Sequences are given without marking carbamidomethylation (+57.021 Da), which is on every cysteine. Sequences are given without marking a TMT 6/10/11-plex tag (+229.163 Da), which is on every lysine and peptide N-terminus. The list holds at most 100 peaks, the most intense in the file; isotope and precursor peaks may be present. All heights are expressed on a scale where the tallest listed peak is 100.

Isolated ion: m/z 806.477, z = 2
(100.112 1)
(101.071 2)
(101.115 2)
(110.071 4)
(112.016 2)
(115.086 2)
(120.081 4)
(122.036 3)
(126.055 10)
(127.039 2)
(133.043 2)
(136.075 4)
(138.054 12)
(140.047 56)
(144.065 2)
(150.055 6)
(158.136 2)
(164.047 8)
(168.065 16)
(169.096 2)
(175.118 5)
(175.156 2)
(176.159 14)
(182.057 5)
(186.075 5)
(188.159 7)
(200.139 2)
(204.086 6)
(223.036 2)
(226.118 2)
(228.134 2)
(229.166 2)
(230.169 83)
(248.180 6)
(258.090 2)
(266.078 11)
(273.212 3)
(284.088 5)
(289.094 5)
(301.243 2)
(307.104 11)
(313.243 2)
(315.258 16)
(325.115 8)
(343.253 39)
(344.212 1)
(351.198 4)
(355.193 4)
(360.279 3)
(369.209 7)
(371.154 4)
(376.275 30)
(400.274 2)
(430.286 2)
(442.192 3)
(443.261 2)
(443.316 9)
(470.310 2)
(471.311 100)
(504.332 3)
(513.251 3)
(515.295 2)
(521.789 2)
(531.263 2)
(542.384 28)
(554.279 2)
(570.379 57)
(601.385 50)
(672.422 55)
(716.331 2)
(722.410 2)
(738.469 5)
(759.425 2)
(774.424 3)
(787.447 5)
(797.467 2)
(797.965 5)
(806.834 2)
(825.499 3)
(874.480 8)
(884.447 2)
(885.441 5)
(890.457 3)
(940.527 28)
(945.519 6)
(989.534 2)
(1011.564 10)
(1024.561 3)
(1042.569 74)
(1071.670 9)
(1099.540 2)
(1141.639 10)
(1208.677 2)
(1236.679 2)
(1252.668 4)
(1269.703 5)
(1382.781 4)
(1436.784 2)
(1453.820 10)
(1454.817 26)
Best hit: LQVPASDAPQK, probability 99%
Modifications: only the fixed ones | Formula: C66[13C]8H124N16[15N]2O21 | Monoisotopic mass: 1610.9398 Da | Share of listed intensity explained: 66% | Protein: THO complex subunit 5 homolog (NEMVEDRAFT_v1g167837, A7S8S8) | Residues: 502-512 | Observed mass: 1610.939 Da
Fragment matches: 101.071 Q immonium, 169.096 internal-PA, 200.139 internal-QV-CO, 226.118 internal-PQ, 228.134 internal-QV, 230.169 whole tag, 315.258 a1, 343.253 b1, 355.193 internal-VPAS, 371.154 internal-PASD, 376.275 y1, 442.192 internal-PASDA, 443.316 a2, 471.311 b2, 504.332 y2, 521.789 y8(2+), 542.384 a3, 570.379 b3, 601.385 y3, 672.422 y4, 738.469 b5, 787.447 y5, 797.467 p-H2O(2+), 797.965 p-NH3(2+), 825.499 b6, 874.480 y6, 940.527 b7, 945.519 y7, 1011.564 b8, 1024.561 y8-H2O, 1042.569 y8, 1141.639 y9, 1208.677 a10, 1236.679 b10, 1252.668 y10-NH3, 1269.703 y10

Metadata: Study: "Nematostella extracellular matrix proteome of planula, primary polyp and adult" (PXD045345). The sample under study is from Nematostella vectensis. Conditions of this sample: material: decellularized mesoglea (extracellular matrix). Proteolysis: trypsin. The spectra were recorded on Q Exactive.